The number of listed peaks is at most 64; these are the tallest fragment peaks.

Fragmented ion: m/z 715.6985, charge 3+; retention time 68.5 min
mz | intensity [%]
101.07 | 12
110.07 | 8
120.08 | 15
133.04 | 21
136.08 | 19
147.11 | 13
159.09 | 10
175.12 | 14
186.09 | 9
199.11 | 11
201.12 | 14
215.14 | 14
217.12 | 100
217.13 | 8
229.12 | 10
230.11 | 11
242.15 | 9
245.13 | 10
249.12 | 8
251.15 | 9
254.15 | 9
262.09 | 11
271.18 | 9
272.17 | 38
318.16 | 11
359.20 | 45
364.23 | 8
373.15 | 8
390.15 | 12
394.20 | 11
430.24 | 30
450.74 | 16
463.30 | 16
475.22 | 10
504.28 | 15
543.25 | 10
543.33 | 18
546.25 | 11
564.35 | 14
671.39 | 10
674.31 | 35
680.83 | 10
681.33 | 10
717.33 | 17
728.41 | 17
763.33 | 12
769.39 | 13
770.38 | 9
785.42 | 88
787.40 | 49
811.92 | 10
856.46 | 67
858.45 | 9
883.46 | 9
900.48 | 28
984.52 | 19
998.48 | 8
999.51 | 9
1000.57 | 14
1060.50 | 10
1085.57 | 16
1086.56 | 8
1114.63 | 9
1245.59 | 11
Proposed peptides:
1. PFTEAQLLC[+57.0215]TQAGGQLASPR (confident, 99%)
Modified residues: carbamidomethylation on C9
Calculated mass: 2144.0684 Da
Explained intensity: 60%
Bonds covered: 17 of 19
Protein's organism: Homo sapiens
Matched peaks: 785.42 y8; 856.46 y9; 787.40 b7; 359.20 y3; 272.17 y2; 674.31 b6; 430.24 y4; 900.48 b8; 133.04 immonium C(cam); 984.52 y10; 543.33 y5; 728.41 y7; 1085.57 y11; 120.08 immonium F; 175.12 y1; 769.39 b7-H2O; 390.15 internal C[+57.0215]TQ; 101.07 immonium Q; 262.09 internal C[+57.0215]T; 1245.59 y12; 546.25 b5; 230.11 internal TQ; 671.39 y6; 1060.50 b9; 475.22 b4; 245.13 b2; 770.38 b7-NH3; 186.09 internal GQ; 242.15 internal QL; 883.46 b8-NH3; 217.13 a2; 249.12 internal FT

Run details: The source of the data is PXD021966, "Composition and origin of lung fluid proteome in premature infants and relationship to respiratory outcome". Sample source (organism): Homo sapiens. The sample: material: tracheal aspirate; clinical group: intubated premature infant with lung injury. Protease for the digest: trypsin. MS/MS on Q Exactive, fragmentation by HCD.